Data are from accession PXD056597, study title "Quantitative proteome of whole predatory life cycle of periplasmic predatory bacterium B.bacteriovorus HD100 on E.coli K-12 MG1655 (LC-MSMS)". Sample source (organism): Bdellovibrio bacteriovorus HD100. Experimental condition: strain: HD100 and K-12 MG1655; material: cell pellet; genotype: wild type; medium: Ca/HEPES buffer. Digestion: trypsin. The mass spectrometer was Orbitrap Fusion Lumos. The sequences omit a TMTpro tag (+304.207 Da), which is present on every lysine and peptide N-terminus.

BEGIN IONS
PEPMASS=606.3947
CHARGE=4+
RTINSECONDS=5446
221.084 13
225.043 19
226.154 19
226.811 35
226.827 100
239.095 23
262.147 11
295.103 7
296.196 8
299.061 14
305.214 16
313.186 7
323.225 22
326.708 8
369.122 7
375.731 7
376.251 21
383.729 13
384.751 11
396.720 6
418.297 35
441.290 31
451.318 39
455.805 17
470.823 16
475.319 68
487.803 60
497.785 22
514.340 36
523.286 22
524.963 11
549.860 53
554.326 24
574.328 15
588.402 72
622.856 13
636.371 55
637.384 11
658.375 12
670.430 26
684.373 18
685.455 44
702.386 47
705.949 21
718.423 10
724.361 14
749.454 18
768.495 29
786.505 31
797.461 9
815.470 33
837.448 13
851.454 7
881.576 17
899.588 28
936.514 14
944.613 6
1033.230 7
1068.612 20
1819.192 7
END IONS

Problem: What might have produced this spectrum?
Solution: AVIPTIIAQIASGKK
Probability: 99%
Other contenders: none found

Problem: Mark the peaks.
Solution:
  305.214 whole tag
  313.186 int IAQ
  376.251 b1
  451.318 y1
  470.823 y3++
  475.319 b2
  514.340 y4++
  549.860 y5++
  588.402 b3
  670.430 y7++
  685.455 b4
  705.949 y8++
  768.495 b5-H2O
  786.505 b5
  881.576 b6-H2O
  899.588 b6